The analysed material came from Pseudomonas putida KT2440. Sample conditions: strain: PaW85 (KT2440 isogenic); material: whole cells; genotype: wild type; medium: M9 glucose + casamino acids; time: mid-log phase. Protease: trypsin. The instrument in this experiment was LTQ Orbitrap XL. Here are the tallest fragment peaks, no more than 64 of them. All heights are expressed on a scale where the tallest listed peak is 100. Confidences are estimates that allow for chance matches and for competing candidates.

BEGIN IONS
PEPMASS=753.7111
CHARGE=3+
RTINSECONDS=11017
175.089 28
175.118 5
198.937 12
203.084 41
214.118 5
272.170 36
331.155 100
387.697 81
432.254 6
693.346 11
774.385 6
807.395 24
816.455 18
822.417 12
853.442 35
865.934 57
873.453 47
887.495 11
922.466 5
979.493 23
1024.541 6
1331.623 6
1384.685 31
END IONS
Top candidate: MAVNLSAIQFC[+57.0215]HAGLVDSVAR, probability 0.90
Modified residues: carbamidomethylation on C11 | Elemental formula: C97H159N29O29S2 | Error: -8.2 ppm | Matched intensity: 40% | Bond coverage: 12 of 20 | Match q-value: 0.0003 | Organism: Pseudomonas putida | Neutral mass: 2258.111 Da | Order not shown by the fragments: M1-A2, A7-Q9, F10-C11, G14-L15, V16-D17, S18-A20
What each peak is:
a2: 175.089
y1: 175.118
b2: 203.084
y4: 432.254
b15^2: 807.395
y8: 816.455
y15^2: 822.417
y16^2: 865.934
y9: 887.495
y17^2: 922.466
y18^2: 979.493
y10: 1024.541
y12: 1331.623